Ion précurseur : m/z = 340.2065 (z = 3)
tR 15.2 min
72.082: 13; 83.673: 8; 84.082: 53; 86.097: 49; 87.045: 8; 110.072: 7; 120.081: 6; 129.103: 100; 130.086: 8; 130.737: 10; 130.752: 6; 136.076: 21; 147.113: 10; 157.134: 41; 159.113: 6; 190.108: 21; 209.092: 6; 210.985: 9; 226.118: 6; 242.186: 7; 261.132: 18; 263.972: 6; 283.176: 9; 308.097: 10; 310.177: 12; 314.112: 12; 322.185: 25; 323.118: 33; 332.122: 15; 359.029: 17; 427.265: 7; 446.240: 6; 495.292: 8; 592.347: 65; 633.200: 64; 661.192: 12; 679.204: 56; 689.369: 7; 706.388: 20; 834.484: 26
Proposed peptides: {"ALKNPGKYK": "99%"}
Theoretical neutral mass: 1017.5971 Da
Precursor error: +0.5 ppm
Protein: S-formylglutathione hydrolase (ESD, P10768)
Protein positions: 159-167
Peaks accounted for:
129.10 → y_1-H2O
592.35 → y_5
84.08 → imm(K-NH3)
86.10 → imm(L/I)
157.13 → a_2
834.48 → y_7
136.08 → imm(Y)
706.39 → y_6
310.18 → y_2
147.11 → y_1
283.18 → internal-PGK
495.29 → y_4
130.09 → y_1-NH3
689.37 → y_6-NH3
427.27 → b_4
446.24 → internal-PGKY

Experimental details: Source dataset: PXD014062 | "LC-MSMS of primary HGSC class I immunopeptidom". Sample source (organism): Homo sapiens. Sample details: material: ovarian tumor tissue; clinical group: high-grade serous ovarian carcinoma; extract: MHC class I immunoprecipitated peptides (W6/32). Digestion: none; peptides measured without protease treatment. Data acquired on Q Exactive HF.